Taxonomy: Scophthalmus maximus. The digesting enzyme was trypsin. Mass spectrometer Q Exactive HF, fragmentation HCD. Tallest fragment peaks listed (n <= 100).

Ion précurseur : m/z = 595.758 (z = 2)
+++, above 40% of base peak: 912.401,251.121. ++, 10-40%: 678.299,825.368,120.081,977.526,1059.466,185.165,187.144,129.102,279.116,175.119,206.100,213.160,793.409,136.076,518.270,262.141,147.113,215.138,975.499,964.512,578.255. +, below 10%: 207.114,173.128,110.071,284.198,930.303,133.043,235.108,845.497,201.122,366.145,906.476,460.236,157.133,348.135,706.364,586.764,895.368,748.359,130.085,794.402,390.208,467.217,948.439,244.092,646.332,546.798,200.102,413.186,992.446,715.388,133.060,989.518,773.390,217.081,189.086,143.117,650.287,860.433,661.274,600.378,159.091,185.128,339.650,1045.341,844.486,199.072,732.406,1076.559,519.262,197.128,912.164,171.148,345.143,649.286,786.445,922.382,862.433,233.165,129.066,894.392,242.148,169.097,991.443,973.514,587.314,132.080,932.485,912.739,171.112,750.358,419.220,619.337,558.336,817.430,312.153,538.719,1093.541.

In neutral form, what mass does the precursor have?
1189.501 Da, calculated as (m/z − 1.00728) × 2.

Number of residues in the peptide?
Its length is 9 residues.

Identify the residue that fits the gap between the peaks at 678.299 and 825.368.
Gap: 147.069 | Match: phenylalanine (F) | Residue mass: 147.068

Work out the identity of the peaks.
ion	m/z
y1	175.119
y3	390.208
y4	518.270
y5	678.299
y5^2+	339.650
y6	825.368
y6^2+	413.186
y7	912.401
y8	1059.466
b2	279.116
b3	366.145
y5-NH3	661.274
y7-H2O	894.392
y7-NH3	895.368
b3-H2O	348.135
a2	251.121
int FS-CO	207.114
int FS	235.108
imm(F)	120.081
imm(C(cam))	133.043

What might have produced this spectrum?
MFSFC(cam)QQSR
Estimated confidence: 99%

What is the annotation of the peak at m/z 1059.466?
m/z 1059.466 corresponds to y8, i.e. the last 8 residues (FSFCQQSR), charge 1+.

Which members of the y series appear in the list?
y1, y3, y4, y5, y6, y7 and y8.